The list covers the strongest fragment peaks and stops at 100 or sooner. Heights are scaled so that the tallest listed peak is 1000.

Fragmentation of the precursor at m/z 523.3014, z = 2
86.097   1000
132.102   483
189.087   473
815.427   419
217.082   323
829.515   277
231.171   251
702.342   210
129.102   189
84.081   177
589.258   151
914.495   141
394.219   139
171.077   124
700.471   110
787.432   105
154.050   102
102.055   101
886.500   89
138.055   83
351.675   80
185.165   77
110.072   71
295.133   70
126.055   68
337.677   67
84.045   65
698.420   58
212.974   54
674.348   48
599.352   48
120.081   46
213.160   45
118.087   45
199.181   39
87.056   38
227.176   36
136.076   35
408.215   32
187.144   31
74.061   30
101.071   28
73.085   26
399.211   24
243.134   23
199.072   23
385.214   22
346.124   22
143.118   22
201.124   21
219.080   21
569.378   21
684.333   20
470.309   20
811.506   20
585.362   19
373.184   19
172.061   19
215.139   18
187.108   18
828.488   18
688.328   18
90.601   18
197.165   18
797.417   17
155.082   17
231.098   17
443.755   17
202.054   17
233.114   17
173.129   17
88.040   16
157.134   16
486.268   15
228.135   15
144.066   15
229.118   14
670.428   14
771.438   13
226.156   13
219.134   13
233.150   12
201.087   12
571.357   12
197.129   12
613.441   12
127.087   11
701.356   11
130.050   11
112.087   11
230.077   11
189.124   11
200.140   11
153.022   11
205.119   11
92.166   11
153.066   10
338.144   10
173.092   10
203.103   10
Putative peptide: SEESRILVL (confident)
Calculated monoisotopic mass: 1044.5815 Da
Precursor error: +6.4 ppm
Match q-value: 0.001
Species: Homo sapiens
Observed mass: 1044.588 Da
Residues the ladder does not order: S1-E2
Peak labels:
132.102	y1+
231.171	y2+
613.441	y5+
700.471	y6+
829.515	y7+
217.082	b2+
346.124	b3+
589.258	b5+
295.133	b5++
702.342	b6+
351.675	b6++
815.427	b7+
408.215	b7++
914.495	b8+
213.160	y2-H2O+
811.506	y7-H2O+
199.072	b2-H2O+
684.333	b6-H2O+
797.417	b7-H2O+
399.211	b7-H2O++
189.087	a2+
674.348	a6+
787.432	a7+
886.500	a8+
199.181	internal-IL-CO
227.176	internal-IL
373.184	internal-ESR
470.309	internal-SRIL
486.268	internal-ESRI
84.045	immonium E-H2O
86.097	immonium L/I
102.055	immonium E
112.087	immonium R-NH3

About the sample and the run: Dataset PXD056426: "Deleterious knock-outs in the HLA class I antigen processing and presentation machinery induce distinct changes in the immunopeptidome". Organism(s): Homo sapiens. The study examines how knocking out single genes of the HLA class I antigen processing and presentation machinery (B2M, TAP1, TAP2, TAPBP, IRF2, PDIA3, ERAP1, GANAB, SPPL3, CANX, CALR) in isogenic HAP1 cells changes the presented immunopeptidome compared with wild type cells. Three biological replicates per clone were immunoprecipitated for HLA-I peptides and measured by DDA and DIA, alongside shotgun proteomics. A protease was not used on the sample before the peptides were measured. MS/MS on Q Exactive HF, fragmentation by HCD.